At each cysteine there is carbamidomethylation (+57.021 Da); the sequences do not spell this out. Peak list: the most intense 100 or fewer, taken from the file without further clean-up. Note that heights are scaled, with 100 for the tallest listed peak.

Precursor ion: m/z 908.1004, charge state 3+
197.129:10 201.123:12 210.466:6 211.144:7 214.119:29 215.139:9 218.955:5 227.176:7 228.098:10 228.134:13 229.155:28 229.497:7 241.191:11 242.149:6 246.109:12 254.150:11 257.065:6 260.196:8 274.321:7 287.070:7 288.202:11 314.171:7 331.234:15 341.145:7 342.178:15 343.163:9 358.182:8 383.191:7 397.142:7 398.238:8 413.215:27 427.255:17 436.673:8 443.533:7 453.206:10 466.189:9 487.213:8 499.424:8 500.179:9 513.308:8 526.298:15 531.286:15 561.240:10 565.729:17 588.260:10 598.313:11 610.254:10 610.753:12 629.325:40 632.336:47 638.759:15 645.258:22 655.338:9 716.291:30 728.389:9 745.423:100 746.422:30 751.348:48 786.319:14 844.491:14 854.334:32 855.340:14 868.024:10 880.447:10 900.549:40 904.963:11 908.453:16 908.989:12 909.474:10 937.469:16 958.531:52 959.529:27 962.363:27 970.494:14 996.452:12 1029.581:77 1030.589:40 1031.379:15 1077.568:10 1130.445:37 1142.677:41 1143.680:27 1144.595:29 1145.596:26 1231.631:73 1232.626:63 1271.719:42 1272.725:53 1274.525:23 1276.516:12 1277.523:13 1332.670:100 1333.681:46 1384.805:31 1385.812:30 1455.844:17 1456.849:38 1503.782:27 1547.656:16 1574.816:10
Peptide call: KLN(+0.98)EDMACSVAGITSDANVLTNELR, moderate, 80%; else KLNEDMACSVAGITSDANVLTNELR with an M+1 precursor, very weak, 10%
The 1 Da shift has two readings: isotope or deamidation.
Species: Homo sapiens | Precursor neutral mass: 2721.279 Da
Matched peaks under the best match: internal VAG = 228.134; internal AGI = 242.149; y2 = 288.202; internal ANVL = 398.238; y4 = 531.286; y5 = 632.336; y6-NH3 = 728.389; y6 = 745.423; y6 13C = 746.422; b7-NH3 = 786.319; y7 = 844.491; y17++ = 880.447; y8 = 958.531; y8 13C = 959.529; y9 = 1029.581; y9 13C = 1030.589; y10 = 1144.595; y10 13C = 1145.596; y11 = 1231.631; y11 13C = 1232.626; y12 = 1332.670; y12 13C = 1333.681

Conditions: Sample: Homo sapiens. Sample conditions: strain: A549; material: cells; treatment: TNF-alpha; extract: FLAG-TNF receptor complex pull-down, in-gel digestion; method: SILAC labelling; fraction: 7. Fragmentation was done with HCD.